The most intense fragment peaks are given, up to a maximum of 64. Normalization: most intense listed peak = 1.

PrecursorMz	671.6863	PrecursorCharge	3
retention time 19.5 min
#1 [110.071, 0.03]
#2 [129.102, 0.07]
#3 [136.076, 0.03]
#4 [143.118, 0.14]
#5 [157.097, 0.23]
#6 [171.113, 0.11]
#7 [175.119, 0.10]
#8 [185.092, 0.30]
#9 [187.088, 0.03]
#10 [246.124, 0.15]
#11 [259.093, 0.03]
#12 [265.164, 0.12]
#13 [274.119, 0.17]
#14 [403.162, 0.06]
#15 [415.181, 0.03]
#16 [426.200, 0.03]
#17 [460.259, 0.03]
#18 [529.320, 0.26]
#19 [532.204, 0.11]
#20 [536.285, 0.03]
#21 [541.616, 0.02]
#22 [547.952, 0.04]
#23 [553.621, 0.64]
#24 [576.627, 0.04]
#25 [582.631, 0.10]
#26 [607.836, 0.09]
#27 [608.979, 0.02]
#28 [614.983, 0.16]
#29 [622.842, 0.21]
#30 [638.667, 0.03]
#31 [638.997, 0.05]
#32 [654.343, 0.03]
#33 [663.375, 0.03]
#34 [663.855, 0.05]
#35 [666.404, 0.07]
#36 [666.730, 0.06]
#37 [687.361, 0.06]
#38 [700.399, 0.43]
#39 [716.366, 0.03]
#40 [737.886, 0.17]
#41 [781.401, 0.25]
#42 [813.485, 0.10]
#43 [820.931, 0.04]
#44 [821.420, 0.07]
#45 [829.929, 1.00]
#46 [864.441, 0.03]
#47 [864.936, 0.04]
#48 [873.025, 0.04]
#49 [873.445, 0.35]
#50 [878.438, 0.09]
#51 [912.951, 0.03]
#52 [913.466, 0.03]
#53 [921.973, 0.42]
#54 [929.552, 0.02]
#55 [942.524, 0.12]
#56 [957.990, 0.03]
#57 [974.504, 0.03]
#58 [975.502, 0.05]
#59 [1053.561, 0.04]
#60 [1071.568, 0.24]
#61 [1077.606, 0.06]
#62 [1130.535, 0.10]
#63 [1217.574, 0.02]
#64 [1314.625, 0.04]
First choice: VAPSPSTEPVEKFDPTRR
Reliability: 99%
Explained intensity: 56%
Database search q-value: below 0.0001
Protein match: UvrABC system protein B (uvrB, B2ULI9)
Taxon: Akkermansia muciniphila
Precursor neutral mass: 2012.037 Da
Residues the ladder does not order: V1-A2, P9-E11, K12-D14, P15-R17
What each peak is: a2 at 143.118 | int(PS-CO) at 157.097 | b2 at 171.113 | y1 at 175.119 | int(PS) at 185.092 | y4^2 at 265.164 | int(PSTE) at 415.181 | y7^2 at 460.259 | y4 at 529.320 | y15^3 at 582.631 | y16^3 at 614.983 | y10^2 at 622.842 | y11^2 at 687.361 | int(PVEKFD) at 716.366 | y12^2 at 737.886 | y13^2 at 781.401 | y14-H2O^2 at 820.931 | y14-NH3^2 at 821.420 | y14^2 at 829.929 | y15-H2O^2 at 864.441 | y15-NH3^2 at 864.936 | y15^2 at 873.445 | y16-NH3^2 at 913.466 | y16^2 at 921.973

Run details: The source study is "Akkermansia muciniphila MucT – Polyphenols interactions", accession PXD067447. The sample comes from Akkermansia muciniphila ATCC BAA-835. The protease used was trypsin. Instrument: Orbitrap Exploris 480 (fragmentation by HCD).